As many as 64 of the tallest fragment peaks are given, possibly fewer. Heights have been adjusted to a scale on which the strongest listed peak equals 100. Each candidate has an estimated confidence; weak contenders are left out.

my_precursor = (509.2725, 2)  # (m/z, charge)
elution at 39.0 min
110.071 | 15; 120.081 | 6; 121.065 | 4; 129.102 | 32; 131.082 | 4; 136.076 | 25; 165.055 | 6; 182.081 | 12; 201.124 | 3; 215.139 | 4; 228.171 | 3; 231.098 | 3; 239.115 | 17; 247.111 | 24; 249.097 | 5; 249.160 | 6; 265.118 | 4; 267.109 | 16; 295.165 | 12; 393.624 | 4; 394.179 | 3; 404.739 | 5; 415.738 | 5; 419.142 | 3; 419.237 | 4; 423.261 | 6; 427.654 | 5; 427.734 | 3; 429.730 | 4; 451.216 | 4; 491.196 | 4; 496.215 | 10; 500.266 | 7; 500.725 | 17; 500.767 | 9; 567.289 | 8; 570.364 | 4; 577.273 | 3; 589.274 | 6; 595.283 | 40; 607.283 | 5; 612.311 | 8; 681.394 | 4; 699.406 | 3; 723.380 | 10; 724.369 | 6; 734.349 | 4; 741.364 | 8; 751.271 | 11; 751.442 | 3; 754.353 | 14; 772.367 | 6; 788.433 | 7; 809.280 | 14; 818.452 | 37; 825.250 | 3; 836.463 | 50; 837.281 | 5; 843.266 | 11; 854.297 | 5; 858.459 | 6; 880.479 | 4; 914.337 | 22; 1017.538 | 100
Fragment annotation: y1+ +Y 182.081 | y2+ +L 295.165 | y3+ +K 423.261 | y6+ +TQV 751.442 | y7+ +E 880.479 | b2+ +HE 267.109 | b4+ +TQ 496.215 | b5+ +V 595.283 | b6+ +K 723.380 | b7+ +L 836.463 | b2-H2O+ 249.097 | b5-H2O+ 577.273 | b7-H2O+ 818.452 | a2+ 239.115 | a5+ 567.289 | prec-H2O++ 500.266 | prec+ 1017.538 | imm H 110.071 | imm Y 136.076
Suggested sequence: HETQVKLY, confident, 99%
Modifications: none; Molecular formula: C46H72N12O14; Calculated mass: 1016.5291 Da; Precursor error: +1.3 ppm; Intensity explained: 54%; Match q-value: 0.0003; Protein's organism: Homo sapiens; Observed mass: 1016.530 Da; Order taken from the database: T3-Q4

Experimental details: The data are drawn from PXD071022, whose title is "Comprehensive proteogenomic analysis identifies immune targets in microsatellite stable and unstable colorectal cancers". The material is from Homo sapiens. Conditions of this sample: material: primary tumor tissue (large intestine); clinical group: colorectal adenocarcinoma; extract: HLA class I peptides (W6/32 immunoprecipitation). Peptides analyzed as is, no protease digest. What were the spectra measured on? Orbitrap Ascend.